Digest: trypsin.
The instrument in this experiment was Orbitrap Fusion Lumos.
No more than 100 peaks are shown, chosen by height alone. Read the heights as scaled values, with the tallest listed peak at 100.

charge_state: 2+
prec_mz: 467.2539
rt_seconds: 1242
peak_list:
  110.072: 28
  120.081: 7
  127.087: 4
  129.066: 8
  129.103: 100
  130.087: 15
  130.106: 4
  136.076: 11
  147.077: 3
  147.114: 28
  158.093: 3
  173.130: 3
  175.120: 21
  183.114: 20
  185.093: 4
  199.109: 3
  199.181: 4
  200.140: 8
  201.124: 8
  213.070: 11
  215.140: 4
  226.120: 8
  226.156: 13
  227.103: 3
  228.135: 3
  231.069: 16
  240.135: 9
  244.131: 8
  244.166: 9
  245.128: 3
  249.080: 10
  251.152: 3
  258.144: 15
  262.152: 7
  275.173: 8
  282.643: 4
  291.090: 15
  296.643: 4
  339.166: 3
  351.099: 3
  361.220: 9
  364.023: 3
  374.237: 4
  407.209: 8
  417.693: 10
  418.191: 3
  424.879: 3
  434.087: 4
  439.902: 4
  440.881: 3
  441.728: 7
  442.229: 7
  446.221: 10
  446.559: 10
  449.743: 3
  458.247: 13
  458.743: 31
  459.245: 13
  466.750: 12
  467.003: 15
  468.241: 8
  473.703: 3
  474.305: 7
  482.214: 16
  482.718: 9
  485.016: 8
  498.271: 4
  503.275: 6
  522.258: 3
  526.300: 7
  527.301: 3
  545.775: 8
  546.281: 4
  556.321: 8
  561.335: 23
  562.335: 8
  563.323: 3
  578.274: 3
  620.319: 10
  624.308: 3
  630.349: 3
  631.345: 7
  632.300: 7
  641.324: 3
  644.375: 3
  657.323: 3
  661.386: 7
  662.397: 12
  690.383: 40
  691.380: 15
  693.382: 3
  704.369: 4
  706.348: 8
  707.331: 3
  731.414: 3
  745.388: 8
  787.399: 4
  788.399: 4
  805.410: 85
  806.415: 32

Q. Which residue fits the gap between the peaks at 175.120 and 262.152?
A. It works out to 87.032, which fits serine (S) (residue mass 87.032).

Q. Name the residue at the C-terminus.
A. Arginine, i.e. R.

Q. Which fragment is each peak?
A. 805.41 (y(7)), 690.38 (y(6)), 806.42 (y(7)+i), 458.74 (p-NH3(2+)), 561.34 (y(5)), 175.12 (y(1)), 691.38 (y(6)+i), 459.25 (p-NH3(2+)+i), 458.25 (p-H2O(2+)), 361.22 (y(3)), 562.34 (y(5)+i), 226.12 (b(2)-H2O), 244.13 (b(2)), 262.15 (y(2)), 474.31 (y(4)), 787.40 (y(7)-H2O), 788.40 (y(7)-H2O+i), 158.09 (y(1)-NH3), 227.10 (b(2)-NH3), 245.13 (y(2)-NH3)

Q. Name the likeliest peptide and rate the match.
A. KDESLVSR
Assignment confidence: near certain
Competing matches: n/a

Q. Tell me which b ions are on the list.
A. b2.

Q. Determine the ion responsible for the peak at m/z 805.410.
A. The peak at m/z 805.410 is y(7): the last 7 residues (DESLVSR), charge 1+.